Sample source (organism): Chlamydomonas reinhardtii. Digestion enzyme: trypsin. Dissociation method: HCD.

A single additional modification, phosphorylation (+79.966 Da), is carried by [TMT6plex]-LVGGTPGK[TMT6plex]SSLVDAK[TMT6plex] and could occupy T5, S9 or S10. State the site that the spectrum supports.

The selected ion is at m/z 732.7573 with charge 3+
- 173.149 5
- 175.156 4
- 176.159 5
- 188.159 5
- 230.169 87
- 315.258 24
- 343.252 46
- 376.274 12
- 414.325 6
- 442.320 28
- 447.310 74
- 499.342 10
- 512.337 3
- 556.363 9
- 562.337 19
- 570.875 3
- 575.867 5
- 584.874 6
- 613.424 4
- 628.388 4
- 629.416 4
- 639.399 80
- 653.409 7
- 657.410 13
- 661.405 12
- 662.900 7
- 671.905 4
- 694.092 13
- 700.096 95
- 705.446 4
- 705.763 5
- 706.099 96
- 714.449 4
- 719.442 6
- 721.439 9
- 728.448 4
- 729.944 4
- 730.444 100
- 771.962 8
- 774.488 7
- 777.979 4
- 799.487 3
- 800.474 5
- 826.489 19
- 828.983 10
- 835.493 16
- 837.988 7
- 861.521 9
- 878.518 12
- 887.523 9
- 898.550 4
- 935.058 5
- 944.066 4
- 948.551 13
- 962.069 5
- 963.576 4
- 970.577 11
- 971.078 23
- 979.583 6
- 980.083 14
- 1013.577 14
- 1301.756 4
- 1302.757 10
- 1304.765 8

Supporting ion data: y8(2+) at 653.409, y10(2+) at 730.444 and y7 at 948.551. Fit: T5, not S9. With the modification on T5 there is a fit to y10(2+) at 730.444, y6 at 861.521 and y7 at 948.551; with it on S10 there is not. The site is T5, and the peptide is written [TMT6plex]-LVGGT[Phospho]PGK[TMT6plex]SSLVDAK[TMT6plex].

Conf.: 98%
Fragment ions:
* 230.169 = tag ion
* 315.258 = a1
* 343.252 = b1
* 376.274 = y1
* 414.325 = a2
* 442.320 = b2
* 447.310 = y2
* 499.342 = b3
* 512.337 = int(PGK[TMT6plex])
* 556.363 = b4
* 562.337 = y3
* 575.867 = b8-H3PO4(2+)
* 639.399 = b5-H3PO4
* 653.409 = y8(2+)
* 661.405 = y4
* 662.900 = b10-H3PO4(2+)
* 700.096 = prec-H3PO4(3+)
* 719.442 = b11-H3PO4(2+)
* 721.439 = y10-H2O(2+)
* 730.444 = y10(2+)
* 771.962 = y11-H3PO4(2+)
* 774.488 = y5
* 799.487 = int(PGK[TMT6plex]SSL)
* 800.474 = y12-H3PO4(2+)
* 826.489 = b13-H3PO4(2+)
* 828.983 = y13-H3PO4(2+)
* 861.521 = y6
* 878.518 = y14-H3PO4(2+)
* 948.551 = y7